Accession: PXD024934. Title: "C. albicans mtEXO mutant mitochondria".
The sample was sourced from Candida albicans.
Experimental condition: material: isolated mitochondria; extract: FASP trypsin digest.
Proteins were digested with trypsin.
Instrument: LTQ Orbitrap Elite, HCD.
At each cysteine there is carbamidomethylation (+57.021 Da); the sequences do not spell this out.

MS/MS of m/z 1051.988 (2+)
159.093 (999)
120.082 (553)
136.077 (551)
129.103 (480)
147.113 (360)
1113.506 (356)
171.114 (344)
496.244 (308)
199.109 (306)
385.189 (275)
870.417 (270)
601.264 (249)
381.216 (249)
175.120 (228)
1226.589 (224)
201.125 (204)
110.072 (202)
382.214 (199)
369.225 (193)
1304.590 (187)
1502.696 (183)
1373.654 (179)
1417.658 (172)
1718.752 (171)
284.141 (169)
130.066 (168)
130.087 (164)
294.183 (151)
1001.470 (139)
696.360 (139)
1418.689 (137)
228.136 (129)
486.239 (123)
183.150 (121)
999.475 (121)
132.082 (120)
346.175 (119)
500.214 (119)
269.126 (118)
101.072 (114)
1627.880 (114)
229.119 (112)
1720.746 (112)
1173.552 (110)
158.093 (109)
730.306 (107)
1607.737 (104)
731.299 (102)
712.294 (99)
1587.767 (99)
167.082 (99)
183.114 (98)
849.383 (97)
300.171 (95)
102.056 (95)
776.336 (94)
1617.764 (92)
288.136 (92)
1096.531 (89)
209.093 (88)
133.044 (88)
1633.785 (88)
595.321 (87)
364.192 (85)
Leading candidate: TPWTDEFLNESSSIDSFK
Probability: 0.99
Calculated mass: 2101.9480 Da
Bonds covered: 15 of 17
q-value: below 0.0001
From protein: Peroxisome biogenesis protein (CAALFM_C200190CA, Q5ACV4)
Location: 302-319
Order taken from the database: S13-I14
Annotation: 102.056 -> immonium E | 120.082 -> immonium F | 129.103 -> y1-H2O | 130.087 -> y1-NH3 | 147.113 -> y1 | 159.093 -> immonium W | 171.114 -> a2 | 183.114 -> int SI-H2O | 199.109 -> b2 | 201.125 -> int SI | 228.136 -> int LN | 229.119 -> int ID | 284.141 -> int PW | 288.136 -> int WT | 294.183 -> y2 | 364.192 -> y3-NH3 | 381.216 -> y3 | 385.189 -> b3 | 486.239 -> b4 | 496.244 -> y4 | 500.214 -> int PWTD | 601.264 -> b5 | 696.360 -> y6 | 712.294 -> b6-H2O | 730.306 -> b6 | 870.417 -> y8 | 999.475 -> y9 | 1001.470 -> y17^2 | 1113.506 -> y10 | 1226.589 -> y11 | 1373.654 -> y12 | 1502.696 -> y13 | 1607.737 -> b14 | 1718.752 -> y15